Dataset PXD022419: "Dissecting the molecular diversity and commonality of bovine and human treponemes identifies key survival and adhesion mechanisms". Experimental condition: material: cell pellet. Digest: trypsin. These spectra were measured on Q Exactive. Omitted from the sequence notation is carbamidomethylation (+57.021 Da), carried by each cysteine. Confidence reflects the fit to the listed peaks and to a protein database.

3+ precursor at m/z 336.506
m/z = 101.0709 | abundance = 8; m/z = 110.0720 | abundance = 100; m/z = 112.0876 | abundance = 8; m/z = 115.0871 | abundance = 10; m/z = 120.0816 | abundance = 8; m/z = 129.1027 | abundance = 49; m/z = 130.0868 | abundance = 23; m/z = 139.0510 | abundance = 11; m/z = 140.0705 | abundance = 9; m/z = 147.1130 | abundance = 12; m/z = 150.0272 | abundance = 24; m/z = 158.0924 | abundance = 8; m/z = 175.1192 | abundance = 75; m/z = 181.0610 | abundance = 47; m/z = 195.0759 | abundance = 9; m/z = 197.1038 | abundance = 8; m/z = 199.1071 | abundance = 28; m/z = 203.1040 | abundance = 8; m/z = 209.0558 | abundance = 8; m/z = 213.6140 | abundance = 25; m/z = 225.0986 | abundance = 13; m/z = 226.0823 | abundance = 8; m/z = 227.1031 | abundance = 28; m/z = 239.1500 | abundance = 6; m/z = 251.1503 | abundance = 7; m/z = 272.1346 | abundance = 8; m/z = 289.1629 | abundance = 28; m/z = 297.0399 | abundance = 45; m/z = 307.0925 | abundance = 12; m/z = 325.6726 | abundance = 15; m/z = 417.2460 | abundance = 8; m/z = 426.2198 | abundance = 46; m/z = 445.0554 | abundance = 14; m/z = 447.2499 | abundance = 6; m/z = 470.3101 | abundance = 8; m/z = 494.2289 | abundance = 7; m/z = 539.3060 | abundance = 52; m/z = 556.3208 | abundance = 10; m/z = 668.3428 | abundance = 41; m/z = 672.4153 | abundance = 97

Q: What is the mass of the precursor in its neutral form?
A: A neutral mass of 1006.496 Da follows from (m/z − 1.00728) × 3.

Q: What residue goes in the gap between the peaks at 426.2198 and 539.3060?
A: The spacing comes out at 113.0862. That corresponds to leucine or isoleucine (L/I), residue mass 113.0841.

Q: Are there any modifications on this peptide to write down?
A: No reportable modification.

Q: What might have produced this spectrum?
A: QNPELHNR
Chance of being right: 99%

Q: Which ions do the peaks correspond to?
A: a1 (101.0709) | imm. H (110.0720) | imm. R-NH3 (112.0876) | y1-NH3 (158.0924) | y1 (175.1192) | internal-PE-CO (199.1071) | y3++ (213.6140) | b2-H2O (225.0986) | b2-NH3 (226.0823) | internal-PE (227.1031) | internal-LH (251.1503) | y2-NH3 (272.1346) | y2 (289.1629) | y5-H2O++ (325.6726) | y3 (426.2198) | y4 (539.3060) | y5 (668.3428)

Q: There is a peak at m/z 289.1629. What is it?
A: The peak at m/z 289.1629 is the ion y2, which here means the last 2 residues (NR), charge 1+.

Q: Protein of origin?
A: Amidohydrolase-related domain-containing protein (HMPREF9195_00479, A0AA87NNW0, Treponema medium), residues 224 to 231.